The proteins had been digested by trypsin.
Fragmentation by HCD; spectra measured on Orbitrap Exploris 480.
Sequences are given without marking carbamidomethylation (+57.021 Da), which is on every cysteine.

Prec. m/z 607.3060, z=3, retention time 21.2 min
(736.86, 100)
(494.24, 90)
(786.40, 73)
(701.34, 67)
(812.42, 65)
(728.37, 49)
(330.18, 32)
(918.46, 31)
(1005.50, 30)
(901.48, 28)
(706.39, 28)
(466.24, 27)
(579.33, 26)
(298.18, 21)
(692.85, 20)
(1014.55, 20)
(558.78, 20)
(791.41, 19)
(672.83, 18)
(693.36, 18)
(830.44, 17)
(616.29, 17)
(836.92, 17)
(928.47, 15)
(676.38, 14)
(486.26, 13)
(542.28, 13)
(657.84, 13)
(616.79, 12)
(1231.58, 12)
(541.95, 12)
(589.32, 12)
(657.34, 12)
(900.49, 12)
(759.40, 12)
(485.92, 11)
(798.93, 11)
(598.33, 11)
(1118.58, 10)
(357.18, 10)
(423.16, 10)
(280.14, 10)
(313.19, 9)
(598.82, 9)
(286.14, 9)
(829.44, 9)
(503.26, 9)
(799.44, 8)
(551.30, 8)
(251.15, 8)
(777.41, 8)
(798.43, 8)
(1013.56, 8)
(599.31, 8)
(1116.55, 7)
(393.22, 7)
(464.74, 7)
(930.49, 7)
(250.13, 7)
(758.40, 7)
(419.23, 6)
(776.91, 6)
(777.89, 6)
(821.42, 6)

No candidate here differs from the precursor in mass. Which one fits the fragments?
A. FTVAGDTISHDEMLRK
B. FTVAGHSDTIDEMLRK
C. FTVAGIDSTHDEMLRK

C = FTVAGIDSTHDEMLRK.

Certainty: 0.99
Explained peaks: int GID (286.14), b3-18 (330.18), int AGID (357.18), b4 (419.23), y7^2 (464.74), y9^2 (558.78), y10^2 (616.29), y11^2 (672.83), y5 (676.38), y12^2 (701.34), y13^2 (736.86), y14-17^2 (777.89), y14^2 (786.40), y6 (791.41), y15^2 (836.92), y7 (928.47), y9 (1116.55), y10 (1231.58)